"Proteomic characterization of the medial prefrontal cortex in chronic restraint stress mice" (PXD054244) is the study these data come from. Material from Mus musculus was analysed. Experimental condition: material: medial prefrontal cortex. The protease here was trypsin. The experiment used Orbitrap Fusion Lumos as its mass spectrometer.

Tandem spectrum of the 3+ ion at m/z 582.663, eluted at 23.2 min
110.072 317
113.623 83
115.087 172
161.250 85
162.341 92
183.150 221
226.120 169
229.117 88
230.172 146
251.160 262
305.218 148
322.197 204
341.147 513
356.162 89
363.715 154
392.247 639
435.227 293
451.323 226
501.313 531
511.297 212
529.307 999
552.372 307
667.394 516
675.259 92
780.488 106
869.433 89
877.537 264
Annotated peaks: 451.32 is y1; 552.37 is y2; 667.39 is y3; 780.49 is y4; 877.54 is y5; 392.25 is b1; 529.31 is b2; 869.43 is b5; 435.23 is b5 2+; 511.30 is b2-H2O; 501.31 is a2; 226.12 is PQ internal; 229.12 is ID internal; 341.15 is PQD internal; 110.07 is immonium H; 305.22 is whole tag
Interpretation: (+304.21)-SHPQDPIDTK(+304.21)
Certainty: 99%
PTMs: a TMTpro tag on the N-terminus and a TMTpro tag on K10; Chemical formula: C64[13C]14H126N16[15N]4O24; Intensity explained: 77%; Bond coverage: 7 of 9; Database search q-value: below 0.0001; From protein: Glutamine--tRNA ligase (Qars1, Q8BML9); Protein's organism: Mus musculus; Neutral mass: 1744.967 Da